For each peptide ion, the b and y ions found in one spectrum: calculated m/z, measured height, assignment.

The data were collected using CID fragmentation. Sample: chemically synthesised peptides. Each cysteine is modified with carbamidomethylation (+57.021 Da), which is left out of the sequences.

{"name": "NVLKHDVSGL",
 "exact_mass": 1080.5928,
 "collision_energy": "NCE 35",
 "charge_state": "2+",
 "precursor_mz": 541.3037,
 "mzs": [189.123, 214.119, 276.155, 327.203, 354.195, 375.224, 378.206, 403.730, 434.748, 447.246, 455.298, 475.756, 484.282, 490.251, 592.357, 627.310, 707.383, 755.405, 806.452, 868.489, 893.484, 950.505],
 "intensities": [9.20, 20.69, 16.09, 17.24, 4.60, 4.60, 2.30, 11.49, 48.27, 28.74, 4.60, 35.62, 27.59, 11.49, 3.45, 27.59, 21.84, 51.71, 64.36, 100.00, 8.04, 2.30],
 "annotation": ["y2", "b2", "y3", "b3", "b6²⁺", "y4", "y7²⁺", "b7²⁺", "y8²⁺", "b8²⁺", "b4", "b9²⁺", "y9²⁺", "y5", "b5", "y6", "b6", "y7", "b7", "y8", "b8", "b9"]}

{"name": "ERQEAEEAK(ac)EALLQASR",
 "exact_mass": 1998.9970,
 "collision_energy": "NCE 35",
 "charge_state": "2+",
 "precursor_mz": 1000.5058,
 "mzs": [286.151, 333.188, 414.210, 444.251, 461.247, 472.209, 529.304, 543.252, 557.262, 564.822, 574.331, 614.289, 621.784, 629.344, 657.302, 687.415, 693.865, 713.844, 743.332, 758.452, 770.386, 793.905, 834.415, 857.934, 869.934, 872.374, 887.495, 913.450, 935.984, 943.412, 1057.600, 1113.517, 1128.637, 1242.560, 1257.680, 1313.597, 1386.722, 1426.681, 1457.759, 1539.765, 1586.802, 1667.823, 1714.861, 1738.861, 1825.893],
 "intensities": [3.00, 2.00, 3.00, 3.00, 4.00, 5.00, 3.00, 11.00, 3.00, 3.00, 5.00, 6.00, 3.00, 7.00, 3.00, 9.00, 1.00, 3.00, 25.00, 30.00, 2.00, 5.00, 7.00, 3.00, 7.00, 21.00, 12.00, 3.00, 100.00, 21.00, 14.00, 8.00, 48.00, 25.00, 28.00, 5.00, 9.00, 9.00, 27.00, 10.00, 7.00, 5.00, 9.00, 3.00, 2.00],
 "annotation": ["b2", "y3", "b3", "y8²⁺", "y4", "b8²⁺", "y9²⁺", "b4", "b9²⁺", "y10²⁺", "y5", "b5", "b10²⁺", "y11²⁺", "b11²⁺", "y6", "y12²⁺", "b12²⁺", "b6", "y7", "b13²⁺", "y14²⁺", "b14²⁺", "y15²⁺", "b15²⁺", "b7", "y8", "b16²⁺", "y16²⁺", "b8", "y9", "b9", "y10", "b10", "y11", "b11", "y12", "b12", "y13", "b13", "y14", "b14", "y15", "b15", "b16"]}

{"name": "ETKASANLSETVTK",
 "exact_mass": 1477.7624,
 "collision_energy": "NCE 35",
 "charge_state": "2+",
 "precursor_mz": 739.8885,
 "mzs": [248.160, 347.229, 359.193, 430.230, 446.243, 448.277, 481.761, 517.262, 525.277, 560.796, 566.778, 577.319, 588.299, 616.312, 624.843, 664.351, 666.836, 675.367, 702.342, 777.435, 815.426, 891.478, 902.458, 962.515, 1031.500, 1049.547, 1120.584, 1132.548, 1231.616, 1248.679, 1332.664],
 "intensities": [9.00, 5.00, 4.00, 13.00, 2.00, 20.00, 5.00, 4.00, 1.00, 2.00, 1.00, 10.00, 5.00, 4.00, 70.02, 34.01, 8.00, 100.00, 3.00, 16.00, 5.00, 33.01, 2.00, 35.01, 8.00, 79.00, 71.00, 3.00, 8.00, 2.00, 6.00],
 "annotation": ["y2", "y3", "b3", "b4", "y8²⁺", "y4", "y9²⁺", "b5", "y10²⁺", "y11²⁺", "b11²⁺", "y5", "b6", "b12²⁺", "y12²⁺", "y6", "b13²⁺", "y13²⁺", "b7", "y7", "b8", "y8", "b9", "y9", "b10", "y10", "y11", "b11", "b12", "y12", "b13"]}

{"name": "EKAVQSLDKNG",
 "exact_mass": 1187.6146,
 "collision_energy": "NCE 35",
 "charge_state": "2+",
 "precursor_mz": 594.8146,
 "mzs": [190.082, 258.145, 317.164, 318.177, 329.182, 428.250, 433.204, 500.277, 530.293, 546.288, 556.309, 557.299, 633.320, 643.341, 756.425, 761.379, 860.447, 871.452, 931.484, 999.547],
 "intensities": [10.25, 17.94, 2.56, 53.86, 23.07, 28.20, 35.89, 15.38, 64.11, 58.98, 43.58, 87.16, 79.49, 7.69, 17.94, 46.14, 41.02, 82.03, 100.00, 41.02],
 "annotation": ["y2", "b2", "y6²⁺", "y3", "b3", "b4", "y4", "b9²⁺", "y10²⁺", "y5", "b5", "b10²⁺", "y6", "b6", "b7", "y7", "y8", "b8", "y9", "b9"]}

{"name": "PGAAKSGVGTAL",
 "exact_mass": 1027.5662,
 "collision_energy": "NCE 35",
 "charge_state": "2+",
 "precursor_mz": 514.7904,
 "mzs": [155.081, 203.139, 226.119, 256.645, 285.156, 297.156, 304.187, 361.208, 363.201, 402.235, 413.725, 425.251, 437.753, 449.243, 460.277, 466.264, 569.304, 604.330, 668.373, 725.394, 732.425, 803.462, 826.442, 874.499, 897.479, 931.521],
 "intensities": [5.88, 23.54, 17.65, 5.88, 2.94, 29.42, 5.88, 14.71, 2.94, 14.71, 32.35, 29.42, 8.83, 100.00, 26.46, 20.59, 14.71, 23.54, 50.00, 17.65, 32.35, 29.42, 64.70, 23.54, 23.54, 8.83],
 "annotation": ["b2", "y2", "b3", "b6²⁺", "b7²⁺", "b4", "y3", "y4", "b9²⁺", "y9²⁺", "b10²⁺", "b5", "y10²⁺", "b11²⁺", "y5", "y11²⁺", "b7", "y7", "b8", "b9", "y8", "y9", "b10", "y10", "b11", "y11"]}